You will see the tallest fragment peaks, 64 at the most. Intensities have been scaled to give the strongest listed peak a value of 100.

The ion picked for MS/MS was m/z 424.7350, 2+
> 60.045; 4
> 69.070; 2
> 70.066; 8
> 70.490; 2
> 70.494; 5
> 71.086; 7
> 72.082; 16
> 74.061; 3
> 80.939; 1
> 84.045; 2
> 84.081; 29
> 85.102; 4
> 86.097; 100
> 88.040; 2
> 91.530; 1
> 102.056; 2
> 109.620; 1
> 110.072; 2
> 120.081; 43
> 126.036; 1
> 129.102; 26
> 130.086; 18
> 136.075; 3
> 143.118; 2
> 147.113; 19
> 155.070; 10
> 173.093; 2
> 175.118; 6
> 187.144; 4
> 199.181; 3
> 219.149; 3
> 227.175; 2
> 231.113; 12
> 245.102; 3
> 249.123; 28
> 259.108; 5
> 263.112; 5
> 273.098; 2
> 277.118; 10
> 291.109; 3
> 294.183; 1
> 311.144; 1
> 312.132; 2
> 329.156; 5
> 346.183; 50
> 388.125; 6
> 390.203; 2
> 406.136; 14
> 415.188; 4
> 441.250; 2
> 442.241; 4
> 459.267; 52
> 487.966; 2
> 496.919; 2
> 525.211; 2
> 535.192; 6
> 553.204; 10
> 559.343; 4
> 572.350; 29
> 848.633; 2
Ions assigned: 84.045 immonium E-H2O; 86.097 immonium L/I; 102.056 a1; 120.081 immonium F; 175.118 y1; 199.181 int. II-CO; 227.175 int. II; 249.123 a2; 259.108 b2-H2O; 277.118 b2; 329.156 y3-NH3; 346.183 y3; 390.203 b3; 442.241 y4-NH3; 459.267 y4; 572.350 y5
Sequence: EFIIGNR, probability 0.90
Modified residues: none; Calculated mass: 847.4552 Da; Precursor error: +0.3 ppm; Measured neutral mass: 847.455 Da

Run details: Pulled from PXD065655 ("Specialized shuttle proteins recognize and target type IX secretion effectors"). The sample was taken from Flavobacterium johnsoniae. Conditions of this sample: strain: CJ1827 (streptomycin-resistant derivative of ATCC 17061); material: cell lysate; medium: Casitone Yeast Extract (CYE); extract: anti-GFP co-immunoprecipitation after DSSO cross-linking. For digestion, trypsin was used. Data were collected on Q Exactive Plus. Fragment m/z values are singly charged equivalents where a charge could be assigned, and as recorded otherwise.